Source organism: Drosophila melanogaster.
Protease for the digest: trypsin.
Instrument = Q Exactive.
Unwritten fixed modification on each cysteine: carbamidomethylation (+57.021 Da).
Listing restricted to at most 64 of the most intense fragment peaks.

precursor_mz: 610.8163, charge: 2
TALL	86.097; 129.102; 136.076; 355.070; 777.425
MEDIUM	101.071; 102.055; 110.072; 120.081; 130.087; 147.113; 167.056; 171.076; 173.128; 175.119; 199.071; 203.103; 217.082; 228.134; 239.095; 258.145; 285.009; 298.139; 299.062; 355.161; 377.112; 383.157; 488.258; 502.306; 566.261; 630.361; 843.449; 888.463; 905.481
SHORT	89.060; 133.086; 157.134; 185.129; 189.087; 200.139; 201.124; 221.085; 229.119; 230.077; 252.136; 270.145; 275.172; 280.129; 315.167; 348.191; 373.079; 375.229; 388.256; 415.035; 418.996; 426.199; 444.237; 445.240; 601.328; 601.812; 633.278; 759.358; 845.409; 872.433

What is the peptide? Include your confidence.
ESVQFQNLQK
Certainty: near certain

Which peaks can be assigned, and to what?
86.097 L/I immonium | 129.102 y(1)-H2O | 777.425 y(6) | 147.113 y(1) | 101.071 Q immonium | 888.463 y(7)-NH3 | 905.481 y(7) | 199.071 b(2)-H2O | 298.139 b(3)-H2O | 130.087 y(1)-NH3 | 120.081 F immonium | 630.361 y(5) | 102.055 a(1) | 258.145 y(2)-NH3 | 217.082 b(2) | 601.812 precursor-H2O 2+ | 426.199 b(4)-H2O | 275.172 y(2) | 189.087 a(2) | 315.167 int(SVQ) | 388.256 y(3)

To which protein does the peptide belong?
Terribly reduced optic lobes, isoform BD (trol, A0ACD4DAU3), residues 244 to 253.

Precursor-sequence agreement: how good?
The calculated m/z is 610.8171, so the error is -1.4 ppm.

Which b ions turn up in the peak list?
b2.